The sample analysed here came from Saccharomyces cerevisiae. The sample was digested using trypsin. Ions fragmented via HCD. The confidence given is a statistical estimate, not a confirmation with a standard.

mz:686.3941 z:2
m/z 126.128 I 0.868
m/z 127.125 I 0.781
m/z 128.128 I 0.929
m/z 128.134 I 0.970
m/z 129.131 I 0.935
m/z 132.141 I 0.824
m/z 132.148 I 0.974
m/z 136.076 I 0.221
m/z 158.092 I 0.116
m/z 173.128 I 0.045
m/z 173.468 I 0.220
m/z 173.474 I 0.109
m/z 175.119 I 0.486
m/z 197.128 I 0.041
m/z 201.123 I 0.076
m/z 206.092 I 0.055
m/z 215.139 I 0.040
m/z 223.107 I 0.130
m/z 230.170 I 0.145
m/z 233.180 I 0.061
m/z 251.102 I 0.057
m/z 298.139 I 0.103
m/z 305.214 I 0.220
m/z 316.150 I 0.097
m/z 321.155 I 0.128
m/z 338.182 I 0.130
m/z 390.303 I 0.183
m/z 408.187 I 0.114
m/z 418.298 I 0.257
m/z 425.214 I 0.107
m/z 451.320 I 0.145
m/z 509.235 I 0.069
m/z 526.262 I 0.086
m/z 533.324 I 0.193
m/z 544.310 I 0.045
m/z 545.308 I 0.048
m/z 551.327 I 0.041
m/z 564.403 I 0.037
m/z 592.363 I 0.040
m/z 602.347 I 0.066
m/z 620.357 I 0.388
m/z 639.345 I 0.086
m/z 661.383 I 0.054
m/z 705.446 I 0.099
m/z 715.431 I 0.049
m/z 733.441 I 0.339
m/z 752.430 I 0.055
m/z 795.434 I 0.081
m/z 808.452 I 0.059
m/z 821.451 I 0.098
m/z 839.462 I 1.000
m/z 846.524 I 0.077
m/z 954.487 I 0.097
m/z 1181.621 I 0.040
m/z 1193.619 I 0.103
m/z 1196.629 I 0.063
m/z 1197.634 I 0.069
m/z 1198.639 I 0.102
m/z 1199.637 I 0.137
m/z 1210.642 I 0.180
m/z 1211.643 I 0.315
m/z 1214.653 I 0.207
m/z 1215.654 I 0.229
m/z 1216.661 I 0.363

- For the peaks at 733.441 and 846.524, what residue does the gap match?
  The gap equals 113.083 and corresponds to leucine or isoleucine (L/I), which has a residue mass of 113.084.

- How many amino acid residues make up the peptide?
  It has 9 residues.

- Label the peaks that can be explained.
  {"y1": 175.119, "y2": 338.182, "y3": 425.214, "y4": 526.262, "y5": 639.345, "y6": 752.430, "y7": 839.462, "y8": 954.487, "b1": 418.298, "b2": 533.324, "b3": 620.357, "b4": 733.441, "b5": 846.524, "y1-NH3": 158.092, "y2-NH3": 321.155, "y3-NH3": 408.187, "y4-NH3": 509.235, "y7-H2O": 821.451, "b3-H2O": 602.347, "b4-H2O": 715.431, "a1": 390.303, "a3": 592.363, "a4": 705.446, "int. DSI-H2O": 298.139, "int. DSI": 316.150, "Y immonium": 136.076, "tag ion": 305.214}

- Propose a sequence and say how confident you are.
  [+304.2054]-LDSIITSYR
Assignment confidence: 99%

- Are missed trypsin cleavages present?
  No.